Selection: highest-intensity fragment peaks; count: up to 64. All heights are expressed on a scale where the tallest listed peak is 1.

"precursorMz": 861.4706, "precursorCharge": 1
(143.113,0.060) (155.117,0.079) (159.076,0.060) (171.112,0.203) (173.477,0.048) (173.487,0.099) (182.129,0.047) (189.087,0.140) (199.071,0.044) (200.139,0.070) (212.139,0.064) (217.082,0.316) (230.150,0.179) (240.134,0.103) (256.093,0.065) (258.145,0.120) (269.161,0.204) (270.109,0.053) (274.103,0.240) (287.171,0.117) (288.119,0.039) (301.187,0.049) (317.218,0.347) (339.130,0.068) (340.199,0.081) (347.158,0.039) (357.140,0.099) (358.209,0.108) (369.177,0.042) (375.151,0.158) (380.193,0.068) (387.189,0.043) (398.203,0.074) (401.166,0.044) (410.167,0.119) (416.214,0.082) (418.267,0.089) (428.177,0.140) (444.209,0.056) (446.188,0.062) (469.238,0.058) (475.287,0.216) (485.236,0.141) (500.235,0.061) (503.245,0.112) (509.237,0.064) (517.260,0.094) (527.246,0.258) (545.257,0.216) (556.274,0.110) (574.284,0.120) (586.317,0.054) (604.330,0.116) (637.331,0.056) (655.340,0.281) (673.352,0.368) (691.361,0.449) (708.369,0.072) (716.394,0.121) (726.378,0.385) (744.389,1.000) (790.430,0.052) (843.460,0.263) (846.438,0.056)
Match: AVSEGTKAV
Match confidence: firm
Also possible: none close
Bond coverage: 8 of 8; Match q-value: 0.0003; Residues the ladder does not order: none
Labelled peaks:
(143.113,0.060)(unknown) (155.117,0.079)(unknown) (159.076,0.060)(int GT) (171.112,0.203)(b2+) (173.477,0.048)(unknown) (173.487,0.099)(unknown) (182.129,0.047)(unknown) (189.087,0.140)(int SE-CO) (199.071,0.044)(int SE-H2O) (200.139,0.070)(int KA) (212.139,0.064)(unknown) (217.082,0.316)(int SE) (230.150,0.179)(a3+) (240.134,0.103)(unknown) (256.093,0.065)(int SEG-H2O) (258.145,0.120)(b3+) (269.161,0.204)(int GTK-H2O) (270.109,0.053)(int EGT-H2O) (274.103,0.240)(int SEG) (287.171,0.117)(int GTK) (288.119,0.039)(int EGT) (301.187,0.049)(int TKA) (317.218,0.347)(y3+) (339.130,0.068)(unknown) (340.199,0.081)(unknown) (347.158,0.039)(unknown) (357.140,0.099)(unknown) (358.209,0.108)(int GTKA) (369.177,0.042)(b4-H2O+) (375.151,0.158)(int SEGT) (380.193,0.068)(unknown) (387.189,0.043)(b4+) (398.203,0.074)(unknown) (401.166,0.044)(unknown) (410.167,0.119)(unknown) (416.214,0.082)(a5+) (418.267,0.089)(y4+) (428.177,0.140)(unknown) (444.209,0.056)(b5+) (446.188,0.062)(unknown) (469.238,0.058)(unknown) (475.287,0.216)(y5+) (485.236,0.141)(unknown) (500.235,0.061)(unknown) (503.245,0.112)(unknown) (509.237,0.064)(unknown) (517.260,0.094)(a6+) (527.246,0.258)(b6-H2O+) (545.257,0.216)(b6+) (556.274,0.110)(unknown) (574.284,0.120)(unknown) (586.317,0.054)(y6-H2O+) (604.330,0.116)(y6+) (637.331,0.056)(unknown) (655.340,0.281)(b7-H2O+) (673.352,0.368)(b7+) (691.361,0.449)(y7+) (708.369,0.072)(unknown) (716.394,0.121)(a8+) (726.378,0.385)(b8-H2O+) (744.389,1.000)(b8+) (790.430,0.052)(y8+) (843.460,0.263)(precursor-H2O+) (846.438,0.056)(unknown)

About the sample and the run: The sample was obtained from Homo sapiens. Sample conditions: run type: fraction series; strain: SK-N-MC expressing HLA-A*02:01; material: cells; health: Ewing sarcoma; treatment: untreated; extract: HLA class I peptides (bb7.2 immunoprecipitation); fraction: 7. The peptides under study were measured in the absence of a protease digestion step. Data acquired on Orbitrap Fusion.